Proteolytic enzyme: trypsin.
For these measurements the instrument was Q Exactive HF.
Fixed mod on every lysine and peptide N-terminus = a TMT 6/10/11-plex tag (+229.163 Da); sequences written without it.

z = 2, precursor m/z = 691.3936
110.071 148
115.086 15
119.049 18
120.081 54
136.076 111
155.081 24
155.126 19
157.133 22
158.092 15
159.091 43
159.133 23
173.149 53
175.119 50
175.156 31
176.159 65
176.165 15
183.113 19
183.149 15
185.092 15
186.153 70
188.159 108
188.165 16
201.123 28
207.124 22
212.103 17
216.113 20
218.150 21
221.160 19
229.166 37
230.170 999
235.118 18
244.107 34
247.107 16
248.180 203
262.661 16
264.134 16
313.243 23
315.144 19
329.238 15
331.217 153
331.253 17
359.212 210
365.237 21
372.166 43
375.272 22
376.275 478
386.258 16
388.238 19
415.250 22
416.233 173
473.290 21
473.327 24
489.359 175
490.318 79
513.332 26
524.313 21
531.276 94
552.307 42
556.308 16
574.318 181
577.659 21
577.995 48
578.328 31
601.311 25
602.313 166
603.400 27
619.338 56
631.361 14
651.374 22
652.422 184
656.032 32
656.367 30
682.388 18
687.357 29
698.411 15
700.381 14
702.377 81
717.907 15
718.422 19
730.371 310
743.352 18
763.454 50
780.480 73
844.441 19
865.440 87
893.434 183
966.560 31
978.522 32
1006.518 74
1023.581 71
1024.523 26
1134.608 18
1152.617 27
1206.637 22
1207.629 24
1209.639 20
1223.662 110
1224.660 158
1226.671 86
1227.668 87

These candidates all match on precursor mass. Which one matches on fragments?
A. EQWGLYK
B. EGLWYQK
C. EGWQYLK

C.

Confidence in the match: 99%
Fragment ions:
230.170 → whole tag
376.275 → y1
730.371 → b4
359.212 → b1
652.422 → y3
893.434 → b5
574.318 → a3
489.359 → y2
416.233 → b2
602.313 → b3
331.217 → a1
136.076 → immonium Y
865.440 → a5
702.377 → a4
1006.518 → b6
780.480 → y4
1023.581 → y6
763.454 → y4-NH3
372.166 → internal-GWQ
159.091 → immonium W
244.107 → internal-GW
978.522 → a6
966.560 → y5
216.113 → internal-GW-CO
315.144 → internal-WQ
388.238 → a2
682.388 → parent-H2O++